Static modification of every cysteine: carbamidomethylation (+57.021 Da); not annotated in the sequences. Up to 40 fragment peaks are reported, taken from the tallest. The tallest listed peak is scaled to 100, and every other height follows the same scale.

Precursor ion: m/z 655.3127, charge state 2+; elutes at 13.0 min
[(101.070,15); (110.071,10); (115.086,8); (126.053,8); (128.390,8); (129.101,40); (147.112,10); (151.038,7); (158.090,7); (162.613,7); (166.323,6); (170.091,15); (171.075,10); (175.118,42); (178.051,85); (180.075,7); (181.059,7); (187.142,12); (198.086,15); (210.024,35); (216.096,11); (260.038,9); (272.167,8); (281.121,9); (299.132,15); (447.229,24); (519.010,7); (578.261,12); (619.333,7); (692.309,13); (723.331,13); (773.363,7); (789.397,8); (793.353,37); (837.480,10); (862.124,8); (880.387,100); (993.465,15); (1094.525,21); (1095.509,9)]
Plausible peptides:
1. QSTISTNMSGQR	0.90
Modifications: none
Elemental formula: C50H88N18O21S
Theoretical neutral mass: 1308.6092 Da
Precursor mass error: +1.2 ppm
Share of listed intensity explained: 47%
Bond coverage: 8 of 11
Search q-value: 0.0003
Order taken from the database: Q1-S2, S9-Q11
Peak identities:
y1: 175.118
y4: 447.229
y5: 578.261
y6: 692.309
y7: 793.353
y8: 880.387
y9: 993.465
y10: 1094.525
b2: 216.096
y1-NH3: 158.090
b2-H2O: 198.086
b3-H2O: 299.132
a1: 101.070

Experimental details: Taxon: Streptomyces coelicolor A3(2). Experimental condition: strain: A3(2); material: 70S ribosome fraction; genotype: wild type; treatment: untreated. Digest: trypsin. How were the spectra acquired? On Q Exactive, using HCD.